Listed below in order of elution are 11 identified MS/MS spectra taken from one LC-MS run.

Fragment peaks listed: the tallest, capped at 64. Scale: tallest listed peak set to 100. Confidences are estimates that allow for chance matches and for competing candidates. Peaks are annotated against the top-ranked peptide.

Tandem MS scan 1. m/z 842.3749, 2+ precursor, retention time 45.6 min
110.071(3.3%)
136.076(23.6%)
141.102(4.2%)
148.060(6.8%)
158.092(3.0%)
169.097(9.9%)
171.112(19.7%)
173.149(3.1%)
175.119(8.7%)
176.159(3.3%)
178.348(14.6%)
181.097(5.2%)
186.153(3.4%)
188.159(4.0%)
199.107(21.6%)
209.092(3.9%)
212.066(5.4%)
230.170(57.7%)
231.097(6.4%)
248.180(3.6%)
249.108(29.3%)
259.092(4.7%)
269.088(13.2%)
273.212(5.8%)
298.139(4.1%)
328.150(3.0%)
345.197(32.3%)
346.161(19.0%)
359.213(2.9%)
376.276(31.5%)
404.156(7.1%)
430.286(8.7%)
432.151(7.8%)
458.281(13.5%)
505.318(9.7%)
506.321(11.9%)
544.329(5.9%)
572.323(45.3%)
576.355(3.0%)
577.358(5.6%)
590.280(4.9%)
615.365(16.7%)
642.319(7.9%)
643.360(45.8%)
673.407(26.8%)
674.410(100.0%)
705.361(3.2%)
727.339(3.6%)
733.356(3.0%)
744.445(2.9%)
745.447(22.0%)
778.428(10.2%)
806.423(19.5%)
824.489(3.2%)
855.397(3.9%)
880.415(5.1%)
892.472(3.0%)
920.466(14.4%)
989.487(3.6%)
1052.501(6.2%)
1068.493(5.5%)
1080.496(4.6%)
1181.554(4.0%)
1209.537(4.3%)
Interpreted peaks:
y1 +E	148.060
y2 +T	249.108
y3 +P	346.161
b1 +(tmt)-D	345.197
b2 +I	458.281
b3 +N	572.323
b4 +A	643.360
b5 +Y	806.423
b6 +N	920.466
b7 +C(cam)	1080.496
b8 +E	1209.537
y2-H2O	231.097
y3-H2O	328.150
a2	430.286
a3	544.329
a4	615.365
a5	778.428
a6	892.472
a7	1052.501
imm. Y	136.076
cleaved tag	230.170
Best candidate: (tmt)-DINAYNC(cam)EEPTE
Match probability: 0.99

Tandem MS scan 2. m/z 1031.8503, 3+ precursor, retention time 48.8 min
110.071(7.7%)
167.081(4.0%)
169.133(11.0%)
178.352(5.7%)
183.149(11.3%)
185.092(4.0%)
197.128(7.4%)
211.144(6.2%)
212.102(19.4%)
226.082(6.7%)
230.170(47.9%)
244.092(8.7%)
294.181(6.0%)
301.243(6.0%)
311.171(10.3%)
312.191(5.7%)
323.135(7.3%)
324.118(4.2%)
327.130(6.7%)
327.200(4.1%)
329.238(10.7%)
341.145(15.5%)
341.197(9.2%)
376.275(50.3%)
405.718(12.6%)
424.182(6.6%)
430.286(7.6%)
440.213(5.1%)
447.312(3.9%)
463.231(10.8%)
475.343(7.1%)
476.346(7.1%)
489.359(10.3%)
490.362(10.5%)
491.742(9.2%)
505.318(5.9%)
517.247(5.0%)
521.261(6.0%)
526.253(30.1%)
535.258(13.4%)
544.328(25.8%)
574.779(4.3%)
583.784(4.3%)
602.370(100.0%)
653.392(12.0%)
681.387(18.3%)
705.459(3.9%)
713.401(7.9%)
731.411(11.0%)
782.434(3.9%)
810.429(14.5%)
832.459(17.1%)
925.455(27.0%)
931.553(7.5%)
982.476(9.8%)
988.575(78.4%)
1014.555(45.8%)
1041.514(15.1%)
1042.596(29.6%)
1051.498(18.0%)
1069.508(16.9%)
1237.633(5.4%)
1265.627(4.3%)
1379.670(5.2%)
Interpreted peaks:
y1 +K(tmt)	376.275
y2 +E	505.318
y3 +P	602.370
y4 +E	731.411
y5 +T	832.459
y7 +PL	1042.596
b1 +(tmt)-V	329.238
b2 +T	430.286
b3 +N	544.328
b4 +H	681.387
b4^2	341.197
b5 +E	810.429
b5^2	405.718
b6 +D	925.455
b6^2	463.231
b7 +G	982.476
b7^2	491.742
b8 +S	1069.508
b8^2	535.258
b9^2 +P	583.784
b10 +V	1265.627
b11 +N	1379.670
y4-H2O	713.401
b8-H2O	1051.498
b8-H2O^2	526.253
b9-H2O^2	574.779
a1	301.243
a4	653.392
a5	782.434
a8	1041.514
a10	1237.633
internal-SP-H2O	167.081
internal-PV-CO	169.133
internal-PL-CO	183.149
internal-SP	185.092
internal-PV	197.128
internal-PL	211.144
internal-PN	212.102
internal-NE-H2O	226.082
internal-NE	244.092
internal-TPL-H2O	294.181
internal-PVN	311.171
internal-TPL	312.191
internal-NEP-H2O	323.135
internal-NEP	341.145
internal-PVNE	440.213
imm. H	110.071
cleaved tag	230.170
Best candidate: (tmt)-VTNHEDGSPVNEPNETTPLTEPEK(tmt) via the M+1 peak
Match probability: 0.95

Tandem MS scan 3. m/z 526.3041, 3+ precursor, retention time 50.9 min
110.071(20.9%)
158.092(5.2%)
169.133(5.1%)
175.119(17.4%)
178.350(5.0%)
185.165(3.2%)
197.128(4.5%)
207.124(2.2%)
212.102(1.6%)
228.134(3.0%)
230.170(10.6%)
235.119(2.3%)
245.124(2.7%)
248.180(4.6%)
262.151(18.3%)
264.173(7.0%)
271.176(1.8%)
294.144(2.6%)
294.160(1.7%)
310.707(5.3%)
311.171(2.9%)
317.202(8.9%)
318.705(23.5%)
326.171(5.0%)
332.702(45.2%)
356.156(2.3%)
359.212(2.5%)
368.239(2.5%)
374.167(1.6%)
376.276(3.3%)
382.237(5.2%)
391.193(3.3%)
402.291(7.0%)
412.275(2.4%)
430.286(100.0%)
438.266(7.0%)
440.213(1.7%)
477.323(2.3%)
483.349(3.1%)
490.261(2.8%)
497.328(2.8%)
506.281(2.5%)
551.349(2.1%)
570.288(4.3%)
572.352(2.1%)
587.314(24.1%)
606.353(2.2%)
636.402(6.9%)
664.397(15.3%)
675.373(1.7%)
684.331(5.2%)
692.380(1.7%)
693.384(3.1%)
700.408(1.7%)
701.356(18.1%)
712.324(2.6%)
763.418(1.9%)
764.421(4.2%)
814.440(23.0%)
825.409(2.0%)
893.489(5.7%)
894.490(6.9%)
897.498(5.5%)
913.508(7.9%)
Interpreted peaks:
y1 +R	175.119
y2 +S	262.151
y3 +E	391.193
y4 +V	490.261
y5 +P	587.314
y5^2	294.160
y6 +N	701.356
y7 +I	814.440
y8 +V	913.508
b1 +(tmt)-S	317.202
b2 +L	430.286
b4 +PH	664.397
b4^2	332.702
b5^2 +V	382.237
y1-NH3	158.092
y2-NH3	245.124
y3-NH3	374.167
y5-NH3	570.288
y6-NH3	684.331
b2-H2O	412.275
b11-NH3^2	693.384
a2	402.291
a4	636.402
internal-PV-CO	169.133
internal-PV	197.128
internal-PH-CO	207.124
internal-NP	212.102
internal-IN	228.134
internal-PH	235.119
internal-NPV	311.171
internal-PVE	326.171
internal-NPVE	440.213
imm. H	110.071
cleaved tag	230.170
Best candidate: (tmt)-SLPHVINPVESR
Match probability: 0.99

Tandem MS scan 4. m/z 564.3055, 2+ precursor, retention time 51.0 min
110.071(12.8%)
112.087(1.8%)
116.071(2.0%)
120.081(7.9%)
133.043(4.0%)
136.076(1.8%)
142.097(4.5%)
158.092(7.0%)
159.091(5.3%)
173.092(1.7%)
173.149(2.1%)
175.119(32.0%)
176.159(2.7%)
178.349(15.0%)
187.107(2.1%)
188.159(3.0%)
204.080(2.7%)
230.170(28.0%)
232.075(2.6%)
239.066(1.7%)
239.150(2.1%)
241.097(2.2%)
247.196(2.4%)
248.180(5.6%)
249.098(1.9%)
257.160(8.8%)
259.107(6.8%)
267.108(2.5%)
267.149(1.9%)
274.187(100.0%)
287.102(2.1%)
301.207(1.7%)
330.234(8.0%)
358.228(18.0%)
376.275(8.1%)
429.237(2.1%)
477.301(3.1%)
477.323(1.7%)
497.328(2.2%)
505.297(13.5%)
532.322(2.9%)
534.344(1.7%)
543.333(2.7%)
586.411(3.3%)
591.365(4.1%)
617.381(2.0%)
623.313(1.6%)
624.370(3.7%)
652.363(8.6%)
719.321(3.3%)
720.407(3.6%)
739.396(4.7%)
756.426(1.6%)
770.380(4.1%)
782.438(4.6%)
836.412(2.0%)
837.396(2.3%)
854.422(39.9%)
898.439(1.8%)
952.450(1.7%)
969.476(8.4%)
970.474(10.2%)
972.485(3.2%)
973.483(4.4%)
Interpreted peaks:
y1 +R	175.119
y2 +V	274.187
y5 +FSD	623.313
y6 +F	770.380
b1 +(tmt)-Q	358.228
b2 +F	505.297
b3 +F	652.363
b4 +S	739.396
b5 +D	854.422
y1-NH3	158.092
y2-NH3	257.160
b5-H2O	836.412
b5-NH3	837.396
a1	330.234
a2	477.301
a3	624.370
imm. R-NH3	112.087
imm. F	120.081
cleaved tag	230.170
Best candidate: (tmt)-QFFSDVR
Match probability: 0.99

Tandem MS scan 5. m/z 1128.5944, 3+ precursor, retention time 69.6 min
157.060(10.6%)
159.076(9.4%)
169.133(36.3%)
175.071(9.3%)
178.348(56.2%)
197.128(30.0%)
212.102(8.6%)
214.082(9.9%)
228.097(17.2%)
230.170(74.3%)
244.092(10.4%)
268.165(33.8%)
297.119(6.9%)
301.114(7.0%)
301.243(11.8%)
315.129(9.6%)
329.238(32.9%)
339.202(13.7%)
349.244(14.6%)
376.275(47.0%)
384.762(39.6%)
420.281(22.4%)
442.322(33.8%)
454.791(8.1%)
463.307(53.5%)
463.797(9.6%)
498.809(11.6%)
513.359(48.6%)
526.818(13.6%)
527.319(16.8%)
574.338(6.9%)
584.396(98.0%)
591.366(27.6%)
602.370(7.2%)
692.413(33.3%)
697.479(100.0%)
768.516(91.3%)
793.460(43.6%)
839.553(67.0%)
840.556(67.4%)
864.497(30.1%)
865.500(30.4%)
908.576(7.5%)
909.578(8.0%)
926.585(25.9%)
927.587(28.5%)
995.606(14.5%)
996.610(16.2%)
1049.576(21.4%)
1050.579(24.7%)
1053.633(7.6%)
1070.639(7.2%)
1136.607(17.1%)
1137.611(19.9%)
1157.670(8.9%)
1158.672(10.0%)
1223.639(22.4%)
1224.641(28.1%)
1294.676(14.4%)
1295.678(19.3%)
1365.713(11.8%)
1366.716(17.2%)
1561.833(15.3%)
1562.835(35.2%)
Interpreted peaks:
y1 +K(tmt)	376.275
y2 +S	463.307
y3 +Q	591.366
y4 +T	692.413
y5 +T	793.460
y6 +A	864.497
y8 +GQ	1049.576
y9 +S	1136.607
y10 +S	1223.639
y11 +A	1294.676
y12 +A	1365.713
y14 +PV	1561.833
b1 +(tmt)-V	329.238
b2 +L	442.322
b3 +A	513.359
b4 +A	584.396
b5 +L	697.479
b6 +A	768.516
b7 +A	839.553
b8 +S	926.585
b10 +SG	1070.639
b11 +S	1157.670
y3-NH3	574.338
b8-H2O	908.576
b9-H2O	995.606
a1	301.243
internal-SS-H2O	157.060
internal-AS	159.076
internal-PV-CO	169.133
internal-SS	175.071
internal-PV	197.128
internal-APV	268.165
internal-APVA	339.202
cleaved tag	230.170
b7 13C	840.556
y6 13C	865.500
b8-H2O 13C	909.578
b8 13C	927.587
b9-H2O 13C	996.610
y8 13C	1050.579
y9 13C	1137.611
b11 13C	1158.672
y10 13C	1224.641
y11 13C	1295.678
y12 13C	1366.716
y14 13C	1562.835
Best candidate: (tmt)-VLAALAASSGSSSASSSSAPVAASSGQATTQSK(tmt) via the M+1 peak
Match probability: 0.99

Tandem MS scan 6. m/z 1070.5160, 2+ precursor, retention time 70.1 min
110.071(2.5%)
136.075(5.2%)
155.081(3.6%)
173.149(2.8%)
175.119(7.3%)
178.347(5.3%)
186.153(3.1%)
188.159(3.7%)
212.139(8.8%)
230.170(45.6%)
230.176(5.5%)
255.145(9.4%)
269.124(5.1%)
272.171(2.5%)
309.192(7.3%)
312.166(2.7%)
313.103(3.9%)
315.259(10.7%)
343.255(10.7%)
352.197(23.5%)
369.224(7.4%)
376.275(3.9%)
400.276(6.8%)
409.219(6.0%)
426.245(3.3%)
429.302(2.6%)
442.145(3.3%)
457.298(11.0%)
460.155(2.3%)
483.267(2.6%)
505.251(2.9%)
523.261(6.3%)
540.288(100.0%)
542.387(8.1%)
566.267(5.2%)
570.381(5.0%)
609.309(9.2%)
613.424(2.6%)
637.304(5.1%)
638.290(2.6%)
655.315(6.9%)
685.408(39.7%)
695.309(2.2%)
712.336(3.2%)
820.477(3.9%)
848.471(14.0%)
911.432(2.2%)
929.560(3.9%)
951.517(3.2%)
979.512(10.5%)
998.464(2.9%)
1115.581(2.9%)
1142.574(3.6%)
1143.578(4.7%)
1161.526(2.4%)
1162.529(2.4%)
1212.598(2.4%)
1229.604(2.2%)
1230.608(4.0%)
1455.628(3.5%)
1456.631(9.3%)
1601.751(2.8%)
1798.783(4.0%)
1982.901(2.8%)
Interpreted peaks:
y1 +R	175.119
y2 +P	272.171
y3 +P	369.224
y4 +G	426.245
y5 +G	483.267
y6 +G	540.288
y7 +N(deam)	655.315
y8 +G	712.336
y10 +AQ	911.432
y11 +S	998.464
y12 +Y	1161.526
y14 +YM	1455.628
b1 +(tmt)-L	343.255
b2 +G	400.276
b3 +G	457.298
b4 +L	570.381
b5 +D	685.408
b6 +Y	848.471
b7 +M	979.512
b8 +Y	1142.574
b9 +S	1229.604
y2-NH3	255.145
y3-NH3	352.197
y4-NH3	409.219
y6-NH3	523.261
y7-NH3	638.290
y8-NH3	695.309
a1	315.259
a3	429.302
a4	542.387
a6	820.477
a7	951.517
internal-GP	155.081
internal-GGGP	269.124
imm. Y	136.075
cleaved tag	230.170
b8 13C	1143.578
y12 13C	1162.529
Best candidate: (tmt)-LGGLDYMYSAQGN(deam)GGGPPR
Match probability: 0.99

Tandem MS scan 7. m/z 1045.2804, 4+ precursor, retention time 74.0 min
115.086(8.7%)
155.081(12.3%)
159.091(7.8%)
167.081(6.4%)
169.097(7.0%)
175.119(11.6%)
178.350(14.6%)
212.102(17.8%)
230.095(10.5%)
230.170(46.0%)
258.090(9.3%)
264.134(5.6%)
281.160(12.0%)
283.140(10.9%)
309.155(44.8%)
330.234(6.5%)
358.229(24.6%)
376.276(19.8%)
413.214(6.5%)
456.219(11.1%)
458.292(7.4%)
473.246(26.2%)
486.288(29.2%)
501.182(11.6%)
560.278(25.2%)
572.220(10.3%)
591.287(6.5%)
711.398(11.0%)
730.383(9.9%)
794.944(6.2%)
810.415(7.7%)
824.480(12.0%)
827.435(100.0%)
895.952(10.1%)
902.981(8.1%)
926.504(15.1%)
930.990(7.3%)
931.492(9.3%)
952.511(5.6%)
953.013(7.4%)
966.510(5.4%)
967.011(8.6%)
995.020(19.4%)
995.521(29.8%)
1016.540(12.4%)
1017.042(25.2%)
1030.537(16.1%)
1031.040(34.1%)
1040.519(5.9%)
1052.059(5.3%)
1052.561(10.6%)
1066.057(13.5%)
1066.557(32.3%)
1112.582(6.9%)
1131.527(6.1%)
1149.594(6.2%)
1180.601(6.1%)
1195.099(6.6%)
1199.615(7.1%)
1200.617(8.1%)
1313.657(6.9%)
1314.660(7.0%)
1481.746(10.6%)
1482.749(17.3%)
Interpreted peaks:
y1 +R	175.119
y5	473.246
y6 +S	560.278
y8 +GL	730.383
y9 +P	827.435
y10 +V	926.504
y11 +W	1112.582
y12 +S	1199.615
y13 +N	1313.657
y15 +PA	1481.746
b1 +(tmt)-Q	358.229
b2 +Q	486.288
b4 +PQ	711.398
b5 +L	824.480
b16^2	930.990
b17^2 +A	966.510
b18^2 +G	995.020
b19^2 +A	1030.537
b20^2 +A	1066.057
y5-NH3	456.219
y9-NH3	810.415
a1	330.234
a2	458.292
prec-H2O^4	1040.519
internal-PG	155.081
internal-AP	169.097
internal-PN	212.102
internal-PC(cam)-CO	230.095
internal-PC(cam)	258.090
internal-NPA	283.140
internal-PPN	309.155
internal-PPNPAN	591.287
imm. W	159.091
cleaved tag	230.170
b16^2 13C	931.492
b17^2 13C	967.011
b18^2 13C	995.521
b19^2 13C	1031.040
b20^2 13C	1066.557
y12 13C	1200.617
y13 13C	1314.660
y15 13C	1482.749
Best candidate: (tmt)-QQPQLPRPPTTGGSEGAGAAPC(cam)PPNPANSWVPGLSPGGSR via the M+1 peak
Match probability: 0.85
Alternative assignments: (tmt)-QQPQLPRPPTTGGSEGAGAAPC(cam)PPN(deam)PANSWVPGLSPGGSR 0.05

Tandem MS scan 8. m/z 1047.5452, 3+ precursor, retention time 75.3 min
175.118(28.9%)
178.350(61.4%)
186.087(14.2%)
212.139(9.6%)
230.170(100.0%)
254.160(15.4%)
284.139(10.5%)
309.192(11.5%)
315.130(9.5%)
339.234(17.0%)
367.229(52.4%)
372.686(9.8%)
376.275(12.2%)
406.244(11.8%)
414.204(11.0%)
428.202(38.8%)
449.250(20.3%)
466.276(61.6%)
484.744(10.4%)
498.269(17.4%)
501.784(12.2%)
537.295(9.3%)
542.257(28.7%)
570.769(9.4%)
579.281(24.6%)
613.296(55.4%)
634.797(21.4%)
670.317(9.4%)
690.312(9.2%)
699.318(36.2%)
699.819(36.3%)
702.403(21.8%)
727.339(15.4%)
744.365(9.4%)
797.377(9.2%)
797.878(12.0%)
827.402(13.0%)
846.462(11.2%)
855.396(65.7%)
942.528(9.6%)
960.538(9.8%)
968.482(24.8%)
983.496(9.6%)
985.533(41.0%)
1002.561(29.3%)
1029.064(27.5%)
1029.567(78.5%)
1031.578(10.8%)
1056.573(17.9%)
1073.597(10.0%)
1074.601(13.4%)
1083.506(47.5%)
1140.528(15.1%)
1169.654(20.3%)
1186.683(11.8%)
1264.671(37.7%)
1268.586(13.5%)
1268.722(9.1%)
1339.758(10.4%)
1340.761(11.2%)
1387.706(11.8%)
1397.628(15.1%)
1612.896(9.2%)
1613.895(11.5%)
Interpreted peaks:
y1 +R	175.118
y4 +PPP	466.276
y8	1002.561
y8^2	501.784
y9 +A	1073.597
y10 +L	1186.683
y19^2	1029.064
b1 +(tmt)-H	367.229
b2 +M	498.269
b3 +D	613.296
b4 +G	670.317
b5 +G	727.339
b6 +Q	855.396
b6^2	428.202
b7 +I	968.482
b7^2	484.744
b8 +D	1083.506
b8^2	542.257
b9 +G	1140.528
b9^2	570.769
b10 +Q	1268.586
b10^2	634.797
b11 +E	1397.628
b11^2	699.318
y2-H2O	254.160
y4-NH3	449.250
y6-NH3	702.403
y8-NH3	985.533
y9-NH3	1056.573
y10-NH3	1169.654
y11-NH3	1268.722
y12-NH3	1339.758
y15-NH3	1612.896
b11-H2O^2	690.312
b13-H2O^2	797.377
b13-NH3^2	797.878
a1	339.234
a6	827.402
internal-GQ	186.087
internal-PW	284.139
internal-GQE	315.130
internal-PWPR	537.295
cleaved tag	230.170
b11^2 13C	699.819
y19^2 13C	1029.567
y9 13C	1074.601
y12-NH3 13C	1340.761
y15-NH3 13C	1613.895
Best candidate: (tmt)-HMDGGQIDGQEITATAVLAPWPRPPPR via the M+1 peak
Match probability: 0.90

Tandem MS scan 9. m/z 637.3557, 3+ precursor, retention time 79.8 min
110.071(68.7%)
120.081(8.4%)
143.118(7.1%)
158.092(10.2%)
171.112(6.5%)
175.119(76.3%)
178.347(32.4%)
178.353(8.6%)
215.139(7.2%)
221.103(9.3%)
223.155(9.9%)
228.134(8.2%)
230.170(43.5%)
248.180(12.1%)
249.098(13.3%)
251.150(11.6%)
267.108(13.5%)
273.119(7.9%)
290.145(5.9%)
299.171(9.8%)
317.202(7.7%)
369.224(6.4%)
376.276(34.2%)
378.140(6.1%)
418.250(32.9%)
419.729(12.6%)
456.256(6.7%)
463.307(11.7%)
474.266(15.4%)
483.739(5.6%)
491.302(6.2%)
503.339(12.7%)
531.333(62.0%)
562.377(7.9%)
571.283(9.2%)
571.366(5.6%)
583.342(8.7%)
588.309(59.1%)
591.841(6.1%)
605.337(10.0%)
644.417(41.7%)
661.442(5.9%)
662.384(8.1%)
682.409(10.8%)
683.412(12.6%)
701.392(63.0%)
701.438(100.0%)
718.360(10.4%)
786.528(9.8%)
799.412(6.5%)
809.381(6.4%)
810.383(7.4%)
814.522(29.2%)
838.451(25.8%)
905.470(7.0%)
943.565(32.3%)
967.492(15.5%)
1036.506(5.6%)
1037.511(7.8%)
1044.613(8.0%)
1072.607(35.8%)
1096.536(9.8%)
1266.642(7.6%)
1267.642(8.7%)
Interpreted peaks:
y1 +R	175.119
y2 +D	290.145
y4 +AL	474.266
y5 +N	588.309
y6 +L	701.392
y7 +H	838.451
y7^2	419.729
y8 +E	967.492
y9 +E	1096.536
y11 +GL	1266.642
b1 +(tmt)-S	317.202
b2 +T	418.250
b3 +L	531.333
b4 +L	644.417
b5 +G	701.438
b6 +L	814.522
b7 +E	943.565
b8 +E	1072.607
b9^2 +H	605.337
y1-NH3	158.092
y2-NH3	273.119
y4-H2O	456.256
y5-NH3	571.283
a3	503.339
a6	786.528
a8	1044.613
internal-LG-CO	143.118
internal-LG	171.112
internal-TL	215.139
internal-HL-CO	223.155
internal-LN	228.134
internal-EH-H2O	249.098
internal-HL	251.150
internal-EH	267.108
internal-LNA	299.171
imm. H	110.071
cleaved tag	230.170
y11 13C	1267.642
Best candidate: (tmt)-STLLGLEEHLNALDR
Match probability: 0.99

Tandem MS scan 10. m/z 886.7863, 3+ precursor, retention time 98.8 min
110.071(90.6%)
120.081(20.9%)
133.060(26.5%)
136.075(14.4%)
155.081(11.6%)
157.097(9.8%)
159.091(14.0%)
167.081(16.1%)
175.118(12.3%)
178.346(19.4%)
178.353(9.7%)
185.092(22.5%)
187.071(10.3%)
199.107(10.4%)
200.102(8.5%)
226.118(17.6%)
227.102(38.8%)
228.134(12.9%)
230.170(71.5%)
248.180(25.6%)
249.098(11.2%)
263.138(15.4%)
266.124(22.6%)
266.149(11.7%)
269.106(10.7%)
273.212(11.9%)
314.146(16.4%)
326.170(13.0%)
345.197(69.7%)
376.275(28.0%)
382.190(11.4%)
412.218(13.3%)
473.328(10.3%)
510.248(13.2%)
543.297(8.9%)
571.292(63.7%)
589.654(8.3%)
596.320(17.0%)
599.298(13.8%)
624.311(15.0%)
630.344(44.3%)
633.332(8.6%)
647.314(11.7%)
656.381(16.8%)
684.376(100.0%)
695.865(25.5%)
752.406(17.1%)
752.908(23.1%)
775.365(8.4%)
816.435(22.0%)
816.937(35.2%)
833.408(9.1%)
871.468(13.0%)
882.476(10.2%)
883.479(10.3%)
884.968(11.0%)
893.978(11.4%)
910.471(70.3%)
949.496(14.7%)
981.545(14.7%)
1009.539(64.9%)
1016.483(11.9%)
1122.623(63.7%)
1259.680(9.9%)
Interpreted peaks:
y1 +N	133.060
b1 +(tmt)-D	345.197
b3 +PE	571.292
b4 +L	684.376
b6 +PE	910.471
b7 +V	1009.539
b8 +I	1122.623
b9 +H	1259.680
b9^2	630.344
b10^2 +M	695.865
b11^2 +L	752.406
b12^2 +Q	816.435
b13^2 +H	884.968
y2-NH3	187.071
y3-H2O	314.146
a3	543.297
a4	656.381
a6	882.476
a7	981.545
internal-PS-CO	157.097
internal-PS-H2O	167.081
internal-PS	185.092
internal-PE-CO	199.107
internal-QA	200.102
internal-PE	227.102
internal-VQ	228.134
internal-QH	266.124
internal-HM	269.106
internal-PEV	326.170
internal-IHM	382.190
internal-PSVQ	412.218
internal-HMLQ	510.248
imm. H	110.071
imm. F	120.081
cleaved tag	230.170
b11^2 13C	752.908
b12^2 13C	816.937
a6 13C	883.479
Best candidate: (tmt)-DPELPEVIHMLQHQFPSVQAN
Match probability: 0.99

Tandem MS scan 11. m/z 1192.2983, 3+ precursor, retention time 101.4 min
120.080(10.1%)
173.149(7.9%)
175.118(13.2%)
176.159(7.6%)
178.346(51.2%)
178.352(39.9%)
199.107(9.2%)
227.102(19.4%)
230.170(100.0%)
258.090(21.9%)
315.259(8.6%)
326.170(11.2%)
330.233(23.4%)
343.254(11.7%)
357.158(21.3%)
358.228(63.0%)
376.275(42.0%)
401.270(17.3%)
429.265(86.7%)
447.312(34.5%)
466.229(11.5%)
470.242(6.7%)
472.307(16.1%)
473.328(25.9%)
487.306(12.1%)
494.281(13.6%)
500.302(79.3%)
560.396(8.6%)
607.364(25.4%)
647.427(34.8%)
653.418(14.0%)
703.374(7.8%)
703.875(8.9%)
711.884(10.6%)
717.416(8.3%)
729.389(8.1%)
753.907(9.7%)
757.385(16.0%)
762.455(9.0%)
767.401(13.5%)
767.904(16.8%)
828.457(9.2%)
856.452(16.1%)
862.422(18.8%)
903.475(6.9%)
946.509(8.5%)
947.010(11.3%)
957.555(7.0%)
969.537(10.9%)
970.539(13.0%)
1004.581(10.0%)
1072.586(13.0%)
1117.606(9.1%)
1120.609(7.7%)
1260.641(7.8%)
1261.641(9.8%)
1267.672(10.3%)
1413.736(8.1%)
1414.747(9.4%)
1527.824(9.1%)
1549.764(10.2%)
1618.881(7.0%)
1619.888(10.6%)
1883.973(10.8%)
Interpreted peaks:
y1 +K(tmt)	376.275
y2 +P	473.328
y4 +PM(ox)	717.416
y8	1117.606
b2 +(tmt)-YT	494.281
b3 +L	607.364
b7	957.555
b8 +D	1072.586
y4-CH4SO	653.418
cleaved tag	230.170
Best candidate: (tmt)-YTLPPGVDPTQVSSSLSPEGTLTVEAPM(ox)PK(tmt) via the M+2 peak
Match probability: 0.90

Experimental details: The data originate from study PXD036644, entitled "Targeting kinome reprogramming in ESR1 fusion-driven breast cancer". The study covers Homo sapiens and Mus musculus. Experimental condition: material: patient-derived xenograft tumor; clinical group: ER-positive breast cancer; fraction: 05. Peptides were produced with trypsin as the protease. MS instrument: LTQ Orbitrap | fragmentation: HCD.